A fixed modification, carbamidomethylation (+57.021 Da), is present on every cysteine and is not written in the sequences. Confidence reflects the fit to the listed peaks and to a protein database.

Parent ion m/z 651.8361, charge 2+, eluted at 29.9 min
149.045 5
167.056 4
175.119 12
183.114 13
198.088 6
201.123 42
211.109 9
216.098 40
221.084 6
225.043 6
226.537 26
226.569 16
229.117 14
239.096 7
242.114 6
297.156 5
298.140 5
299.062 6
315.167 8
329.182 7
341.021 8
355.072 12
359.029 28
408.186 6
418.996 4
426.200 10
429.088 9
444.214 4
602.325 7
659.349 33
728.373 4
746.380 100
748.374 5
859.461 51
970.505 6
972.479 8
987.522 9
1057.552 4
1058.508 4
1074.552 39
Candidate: EVSQLSGGELQR
Chance of being right: 99%
Competing matches: n/a
Mods: none; Theoretical neutral mass: 1301.6575 Da; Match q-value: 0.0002; Precursor neutral mass: 1301.658 Da; Residues the ladder does not order: E1-V2, G8-Q11
Ion assignments: y1+ at 175.119; int. SQ-H2O at 198.088; a2+ at 201.123; b2-H2O+ at 211.109; int. SQ at 216.098; b2+ at 229.117; int. VSQ-H2O at 297.156; b3-H2O+ at 298.140; int. VSQ at 315.167; int. SQL at 329.182; b4-H2O+ at 426.200; y5+ at 602.325; y6+ at 659.349; y7-H2O+ at 728.373; y7+ at 746.380; y8+ at 859.461; y9-NH3+ at 970.505; y9+ at 987.522; y10+ at 1074.552

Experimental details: In terms of species, the sample is from Fomitopsis pinicola. Protease for the digest: trypsin. Measured on Orbitrap Exploris 480.